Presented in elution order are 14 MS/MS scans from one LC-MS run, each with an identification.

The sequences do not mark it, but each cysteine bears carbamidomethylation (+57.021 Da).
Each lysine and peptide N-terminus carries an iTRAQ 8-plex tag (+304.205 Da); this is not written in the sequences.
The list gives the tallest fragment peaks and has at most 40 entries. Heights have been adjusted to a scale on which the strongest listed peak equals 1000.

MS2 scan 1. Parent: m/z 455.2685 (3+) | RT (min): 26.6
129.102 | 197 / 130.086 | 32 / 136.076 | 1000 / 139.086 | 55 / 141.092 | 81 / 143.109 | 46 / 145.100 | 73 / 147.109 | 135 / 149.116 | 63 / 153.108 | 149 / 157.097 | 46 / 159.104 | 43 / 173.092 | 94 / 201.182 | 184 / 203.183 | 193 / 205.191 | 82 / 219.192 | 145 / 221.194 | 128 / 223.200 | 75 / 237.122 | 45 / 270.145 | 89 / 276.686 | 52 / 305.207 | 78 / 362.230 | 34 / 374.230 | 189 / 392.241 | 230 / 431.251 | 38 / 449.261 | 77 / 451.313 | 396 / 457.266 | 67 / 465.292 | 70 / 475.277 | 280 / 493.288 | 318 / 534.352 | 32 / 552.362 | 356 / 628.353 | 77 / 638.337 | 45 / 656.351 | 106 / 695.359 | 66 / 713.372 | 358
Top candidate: STYGVTK
How sure: 99%
Marked peaks:
129.102 int(GV-CO)
136.076 imm Y
157.097 int(GV)
276.686 y2++
392.241 b1
449.261 p-H2O+++
451.313 y1
465.292 a2
475.277 b2-H2O
493.288 b2
534.352 y2-H2O
552.362 y2
628.353 a3
638.337 b3-H2O
656.351 b3
695.359 b4-H2O
713.372 b4

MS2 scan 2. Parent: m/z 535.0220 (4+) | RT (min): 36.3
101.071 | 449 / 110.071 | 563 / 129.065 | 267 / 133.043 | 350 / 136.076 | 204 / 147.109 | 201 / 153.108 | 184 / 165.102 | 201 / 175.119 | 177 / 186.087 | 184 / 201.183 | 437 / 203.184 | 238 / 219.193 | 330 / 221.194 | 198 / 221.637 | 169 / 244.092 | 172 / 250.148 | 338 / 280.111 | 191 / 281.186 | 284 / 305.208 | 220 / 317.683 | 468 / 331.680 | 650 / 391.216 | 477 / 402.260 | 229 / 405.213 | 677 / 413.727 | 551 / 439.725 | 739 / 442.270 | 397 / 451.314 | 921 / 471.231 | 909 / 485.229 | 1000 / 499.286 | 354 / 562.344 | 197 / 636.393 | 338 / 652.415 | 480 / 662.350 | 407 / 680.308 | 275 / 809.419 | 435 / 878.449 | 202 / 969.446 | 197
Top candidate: HGYFCFQDAAGQK
How sure: 99%
Marked peaks:
101.071 imm Q
110.071 imm H
129.065 int(AG)
133.043 imm C(cam)
136.076 imm Y
186.087 int(GQ)
221.637 b1++
244.092 int(QD)
250.148 b2++
305.208 cleaved tag
331.680 b3++
405.213 b4++
442.270 b1
451.314 y1
485.229 b5++
499.286 b2
562.344 y2-NH3
636.393 y3
662.350 b3
680.308 b8++
809.419 b4
969.446 b5

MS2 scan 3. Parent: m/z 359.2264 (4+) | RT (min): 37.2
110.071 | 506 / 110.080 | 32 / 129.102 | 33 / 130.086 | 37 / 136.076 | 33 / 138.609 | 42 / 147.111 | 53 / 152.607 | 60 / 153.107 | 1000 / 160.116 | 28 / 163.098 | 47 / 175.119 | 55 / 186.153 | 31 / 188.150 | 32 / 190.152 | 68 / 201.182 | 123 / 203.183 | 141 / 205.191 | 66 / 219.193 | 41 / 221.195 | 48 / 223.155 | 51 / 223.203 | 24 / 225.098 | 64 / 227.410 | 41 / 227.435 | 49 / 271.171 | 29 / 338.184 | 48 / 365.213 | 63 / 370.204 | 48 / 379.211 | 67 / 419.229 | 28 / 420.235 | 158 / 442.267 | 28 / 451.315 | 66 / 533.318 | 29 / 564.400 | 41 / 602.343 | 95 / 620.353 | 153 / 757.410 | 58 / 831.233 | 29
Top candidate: DLSHILK
How sure: 95%
Marked peaks:
110.071 imm H
370.204 b4-H2O++
379.211 b4++
420.235 b1
451.315 y1
533.318 b2
564.400 y2
602.343 b3-H2O
620.353 b3
757.410 b4

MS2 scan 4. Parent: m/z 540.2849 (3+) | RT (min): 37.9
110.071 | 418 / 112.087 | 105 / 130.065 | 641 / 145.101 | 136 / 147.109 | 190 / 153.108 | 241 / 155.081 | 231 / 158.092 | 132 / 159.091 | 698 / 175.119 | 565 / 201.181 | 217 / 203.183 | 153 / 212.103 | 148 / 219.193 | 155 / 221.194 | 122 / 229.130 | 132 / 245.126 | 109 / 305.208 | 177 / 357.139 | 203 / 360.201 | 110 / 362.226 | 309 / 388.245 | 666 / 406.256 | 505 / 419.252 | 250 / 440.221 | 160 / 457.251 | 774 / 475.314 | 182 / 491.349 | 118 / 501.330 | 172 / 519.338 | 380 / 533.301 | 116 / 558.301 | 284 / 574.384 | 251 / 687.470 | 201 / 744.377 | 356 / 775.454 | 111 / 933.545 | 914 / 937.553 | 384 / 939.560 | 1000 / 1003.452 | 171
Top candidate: TLPGSDWTPNAR
How sure: 99%
Marked peaks:
112.087 imm R-NH3
158.092 y1-NH3
159.091 imm W
175.119 y1
229.130 y4++
357.139 int(PGSD)
360.201 y3
406.256 b1
440.221 y4-NH3
457.251 y4
491.349 a2
501.330 b2-H2O
519.338 b2
558.301 y5
744.377 y6
1003.452 y9

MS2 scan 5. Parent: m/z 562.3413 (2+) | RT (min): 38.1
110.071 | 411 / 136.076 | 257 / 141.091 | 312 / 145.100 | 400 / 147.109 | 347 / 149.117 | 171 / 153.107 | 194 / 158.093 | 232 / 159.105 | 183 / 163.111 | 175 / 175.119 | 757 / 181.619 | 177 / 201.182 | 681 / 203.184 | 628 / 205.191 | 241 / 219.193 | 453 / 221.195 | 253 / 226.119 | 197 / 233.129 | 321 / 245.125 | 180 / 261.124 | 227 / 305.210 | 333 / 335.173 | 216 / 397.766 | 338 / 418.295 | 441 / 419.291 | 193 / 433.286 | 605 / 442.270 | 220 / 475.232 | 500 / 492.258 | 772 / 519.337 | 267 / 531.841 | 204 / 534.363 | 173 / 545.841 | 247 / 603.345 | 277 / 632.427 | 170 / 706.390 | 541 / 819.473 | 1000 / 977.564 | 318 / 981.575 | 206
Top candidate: ITIPYGR
How sure: 85%
Other candidates: none of these, 15%
Marked peaks:
136.076 imm Y
158.093 y1-NH3
175.119 y1
305.210 cleaved tag
418.295 b1
475.232 y4-NH3
492.258 y4
519.337 b2
632.427 b3
706.390 y6

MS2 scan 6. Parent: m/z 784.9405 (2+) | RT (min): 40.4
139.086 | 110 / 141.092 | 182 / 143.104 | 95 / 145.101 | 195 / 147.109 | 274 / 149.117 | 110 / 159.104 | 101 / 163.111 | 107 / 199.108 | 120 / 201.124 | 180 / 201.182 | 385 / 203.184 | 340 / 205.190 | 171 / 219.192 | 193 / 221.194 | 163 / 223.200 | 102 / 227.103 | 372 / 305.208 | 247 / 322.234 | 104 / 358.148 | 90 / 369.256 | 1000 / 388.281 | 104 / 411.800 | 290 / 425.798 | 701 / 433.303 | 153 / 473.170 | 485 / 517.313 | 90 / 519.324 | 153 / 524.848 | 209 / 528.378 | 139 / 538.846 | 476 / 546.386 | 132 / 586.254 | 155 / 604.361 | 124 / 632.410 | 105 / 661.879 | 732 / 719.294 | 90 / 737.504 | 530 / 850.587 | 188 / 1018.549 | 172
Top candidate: KLPEMDID
How sure: 98%
Marked peaks:
305.208 cleaved tag
538.846 b4++
604.361 b5++
661.879 b6++
719.294 y6
737.504 b1
850.587 b2

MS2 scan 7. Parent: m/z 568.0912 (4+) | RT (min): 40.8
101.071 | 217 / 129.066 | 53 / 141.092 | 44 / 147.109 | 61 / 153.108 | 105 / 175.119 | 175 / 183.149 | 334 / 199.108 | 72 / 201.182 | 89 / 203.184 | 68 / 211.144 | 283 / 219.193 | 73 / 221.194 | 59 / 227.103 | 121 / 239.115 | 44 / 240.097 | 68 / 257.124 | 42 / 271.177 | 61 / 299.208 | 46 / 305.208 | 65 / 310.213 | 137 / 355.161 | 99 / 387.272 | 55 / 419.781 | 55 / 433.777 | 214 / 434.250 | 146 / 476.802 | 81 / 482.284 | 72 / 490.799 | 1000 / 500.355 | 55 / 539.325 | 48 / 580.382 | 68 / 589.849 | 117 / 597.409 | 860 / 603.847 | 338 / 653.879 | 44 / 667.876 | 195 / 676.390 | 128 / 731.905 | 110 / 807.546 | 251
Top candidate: EKNPEQQPIPLVLR
How sure: 99%
Marked peaks:
101.071 imm Q
175.119 y1
183.149 int(PI-CO)
199.108 int(PE-CO)
211.144 int(PI)
227.103 int(PE)
257.124 int(QQ)
271.177 y2-NH3
299.208 y5++
305.208 cleaved tag
310.213 int(PLV)
355.161 int(PEQ)
387.272 y3
433.777 b2++
434.250 b1
482.284 b3-NH3++
490.799 b3++
500.355 y4
539.325 b4++
580.382 y5-NH3
597.409 y5
603.847 b5++
667.876 b6++
731.905 b7++
807.546 y7

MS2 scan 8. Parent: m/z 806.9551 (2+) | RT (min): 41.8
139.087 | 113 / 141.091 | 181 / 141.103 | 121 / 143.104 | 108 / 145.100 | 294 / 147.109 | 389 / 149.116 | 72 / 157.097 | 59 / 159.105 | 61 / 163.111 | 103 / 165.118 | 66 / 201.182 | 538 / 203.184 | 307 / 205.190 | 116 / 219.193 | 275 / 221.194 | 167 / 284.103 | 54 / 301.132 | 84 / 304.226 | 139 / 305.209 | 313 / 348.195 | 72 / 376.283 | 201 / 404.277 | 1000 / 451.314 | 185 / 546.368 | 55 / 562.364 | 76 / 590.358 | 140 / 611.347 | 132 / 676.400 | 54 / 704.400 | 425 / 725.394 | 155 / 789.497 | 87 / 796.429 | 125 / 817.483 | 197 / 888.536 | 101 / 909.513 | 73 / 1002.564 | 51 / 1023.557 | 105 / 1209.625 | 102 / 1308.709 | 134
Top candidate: VWNLANCK
How sure: 99%
Marked peaks:
305.209 cleaved tag
376.283 a1
404.277 b1
451.314 y1
562.364 a2
590.358 b2
611.347 y2
676.400 a3
704.400 b3
725.394 y3
796.429 y4
817.483 b4
888.536 b5
909.513 y5
1002.564 b6
1023.557 y6
1209.625 y7

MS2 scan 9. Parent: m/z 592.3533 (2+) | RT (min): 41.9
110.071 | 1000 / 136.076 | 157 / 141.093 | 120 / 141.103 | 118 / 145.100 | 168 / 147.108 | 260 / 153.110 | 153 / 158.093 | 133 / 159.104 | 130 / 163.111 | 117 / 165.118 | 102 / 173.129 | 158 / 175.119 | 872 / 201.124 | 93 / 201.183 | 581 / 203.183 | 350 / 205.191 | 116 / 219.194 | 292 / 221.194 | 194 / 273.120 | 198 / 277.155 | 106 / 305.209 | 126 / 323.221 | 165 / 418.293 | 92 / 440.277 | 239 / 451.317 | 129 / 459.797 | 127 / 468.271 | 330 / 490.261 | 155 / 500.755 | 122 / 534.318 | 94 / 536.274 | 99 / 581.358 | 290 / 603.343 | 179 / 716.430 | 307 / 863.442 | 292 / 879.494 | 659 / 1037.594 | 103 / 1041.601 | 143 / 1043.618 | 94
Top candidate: YLISIDR
How sure: 95%
Marked peaks:
136.076 imm Y
158.093 y1-NH3
175.119 y1
273.120 y2-NH3
305.209 cleaved tag
440.277 a1
468.271 b1
490.261 y4
581.358 b2
603.343 y5
716.430 y6

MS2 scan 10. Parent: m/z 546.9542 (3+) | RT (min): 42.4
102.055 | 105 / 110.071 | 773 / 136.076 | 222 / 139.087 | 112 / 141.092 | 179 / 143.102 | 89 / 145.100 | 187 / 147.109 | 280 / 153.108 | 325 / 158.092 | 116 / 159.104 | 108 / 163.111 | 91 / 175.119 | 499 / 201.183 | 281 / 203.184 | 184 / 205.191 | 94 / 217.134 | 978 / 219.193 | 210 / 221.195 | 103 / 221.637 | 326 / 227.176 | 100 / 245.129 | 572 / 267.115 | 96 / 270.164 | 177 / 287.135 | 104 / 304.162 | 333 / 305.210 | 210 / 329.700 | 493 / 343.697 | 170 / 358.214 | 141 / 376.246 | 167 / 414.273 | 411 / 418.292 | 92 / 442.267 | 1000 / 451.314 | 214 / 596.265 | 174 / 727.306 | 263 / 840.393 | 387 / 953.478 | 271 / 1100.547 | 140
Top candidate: HPFILMYEER
How sure: 99%
Marked peaks:
102.055 imm E
110.071 imm H
136.076 imm Y
158.092 y1-NH3
175.119 y1
217.134 int(PF-CO)
221.637 b1++
227.176 int(IL)
245.129 int(PF)
270.164 b2++
287.135 y2-NH3
304.162 y2
305.210 cleaved tag
343.697 b3++
358.214 int(PFI)
414.273 a1
442.267 b1
596.265 y4
727.306 y5
840.393 y6
953.478 y7
1100.547 y8

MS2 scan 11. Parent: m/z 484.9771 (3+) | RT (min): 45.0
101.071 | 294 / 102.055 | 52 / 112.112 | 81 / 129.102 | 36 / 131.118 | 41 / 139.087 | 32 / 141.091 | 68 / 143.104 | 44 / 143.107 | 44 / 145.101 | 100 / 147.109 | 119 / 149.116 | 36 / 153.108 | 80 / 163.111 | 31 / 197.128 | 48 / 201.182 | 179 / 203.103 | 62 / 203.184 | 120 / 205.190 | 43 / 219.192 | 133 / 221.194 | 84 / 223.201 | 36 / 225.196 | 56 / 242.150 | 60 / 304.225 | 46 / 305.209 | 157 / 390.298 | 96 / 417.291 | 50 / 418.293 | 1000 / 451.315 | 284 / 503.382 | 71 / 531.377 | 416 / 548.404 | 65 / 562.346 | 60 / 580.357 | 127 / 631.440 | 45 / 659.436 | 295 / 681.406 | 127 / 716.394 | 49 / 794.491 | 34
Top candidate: LLQLTEK
How sure: 99%
Marked peaks:
101.071 imm Q
102.055 imm E
242.150 int(LQ)
305.209 cleaved tag
390.298 a1
418.293 b1
451.315 y1
503.382 a2
531.377 b2
562.346 y2-H2O
580.357 y2
631.440 a3
659.436 b3
681.406 y3
794.491 y4

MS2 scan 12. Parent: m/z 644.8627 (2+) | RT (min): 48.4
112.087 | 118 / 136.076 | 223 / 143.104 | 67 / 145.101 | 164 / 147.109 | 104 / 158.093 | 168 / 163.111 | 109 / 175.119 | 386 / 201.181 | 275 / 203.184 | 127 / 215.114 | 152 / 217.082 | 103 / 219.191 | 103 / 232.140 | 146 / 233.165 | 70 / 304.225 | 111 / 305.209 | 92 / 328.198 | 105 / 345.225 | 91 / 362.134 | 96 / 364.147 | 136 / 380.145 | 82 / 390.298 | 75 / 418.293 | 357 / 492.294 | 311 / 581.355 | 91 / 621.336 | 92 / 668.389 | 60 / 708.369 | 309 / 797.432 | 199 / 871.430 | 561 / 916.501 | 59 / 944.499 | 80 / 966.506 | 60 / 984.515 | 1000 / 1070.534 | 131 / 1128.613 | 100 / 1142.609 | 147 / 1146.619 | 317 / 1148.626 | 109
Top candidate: LYSEFLGR
How sure: 99%
Marked peaks:
112.087 imm R-NH3
136.076 imm Y
158.093 y1-NH3
175.119 y1
215.114 y2-NH3
217.082 int(SE)
232.140 y2
328.198 y3-NH3
345.225 y3
362.134 int(YSE-H2O)
364.147 int(SEF)
380.145 int(YSE)
390.298 a1
418.293 b1
492.294 y4
581.355 b2
621.336 y5
668.389 b3
708.369 y6
797.432 b4
871.430 y7
944.499 b5

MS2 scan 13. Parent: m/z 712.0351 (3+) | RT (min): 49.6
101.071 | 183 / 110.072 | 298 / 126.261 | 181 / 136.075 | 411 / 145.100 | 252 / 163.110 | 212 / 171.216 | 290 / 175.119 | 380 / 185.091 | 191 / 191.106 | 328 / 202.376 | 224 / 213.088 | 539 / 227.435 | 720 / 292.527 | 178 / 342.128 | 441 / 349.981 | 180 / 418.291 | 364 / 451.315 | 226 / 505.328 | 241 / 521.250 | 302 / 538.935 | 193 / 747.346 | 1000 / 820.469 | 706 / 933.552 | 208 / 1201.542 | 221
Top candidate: ISVTDIPDELPESQMR
How sure: 90%
Marked peaks:
101.071 imm Q
175.119 y1
185.091 int(PD-CO)
213.088 int(PD)
342.128 int(PDE)
418.291 b1
505.328 b2
521.250 y4
747.346 y6
820.469 b5
933.552 b6
1201.542 y10

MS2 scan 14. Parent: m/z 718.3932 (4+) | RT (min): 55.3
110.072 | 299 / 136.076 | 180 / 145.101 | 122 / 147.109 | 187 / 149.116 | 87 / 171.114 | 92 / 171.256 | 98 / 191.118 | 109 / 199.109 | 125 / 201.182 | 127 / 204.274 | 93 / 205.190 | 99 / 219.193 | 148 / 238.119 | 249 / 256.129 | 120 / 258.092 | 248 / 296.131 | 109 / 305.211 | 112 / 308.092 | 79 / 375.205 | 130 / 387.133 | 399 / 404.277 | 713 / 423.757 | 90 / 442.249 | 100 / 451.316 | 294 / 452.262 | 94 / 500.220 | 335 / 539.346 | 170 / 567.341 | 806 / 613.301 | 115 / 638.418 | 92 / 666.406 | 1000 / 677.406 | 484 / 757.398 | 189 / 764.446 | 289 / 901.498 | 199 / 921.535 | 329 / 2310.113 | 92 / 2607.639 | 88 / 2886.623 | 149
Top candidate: VYVPTGFAAFPCELIHSPEK
How sure: 90%
Marked peaks:
110.072 imm H
136.076 imm Y
199.109 int(PT)
238.119 int(PTG-H2O)
256.129 int(PTG)
305.211 cleaved tag
387.133 int(PCE)
404.277 b1
442.249 y5-H2O++
451.316 y1
539.346 a2
567.341 b2
613.301 int(PCELI)
638.418 a3
666.406 b3
677.406 y3
757.398 y10++
764.446 y4
901.498 y5
921.535 b6

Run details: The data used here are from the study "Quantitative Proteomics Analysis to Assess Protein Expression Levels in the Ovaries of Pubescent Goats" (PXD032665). The specimen is from Capra hircus. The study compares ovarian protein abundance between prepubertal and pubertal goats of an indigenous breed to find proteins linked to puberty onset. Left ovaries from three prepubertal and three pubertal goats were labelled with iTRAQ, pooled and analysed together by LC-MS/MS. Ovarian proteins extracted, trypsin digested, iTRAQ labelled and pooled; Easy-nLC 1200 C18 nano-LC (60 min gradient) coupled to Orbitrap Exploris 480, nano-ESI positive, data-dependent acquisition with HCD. Sample details: strain: Anhui white goat; material: ovary; itraq mix: prepubertal and pubertal ovaries. Proteins were digested with trypsin.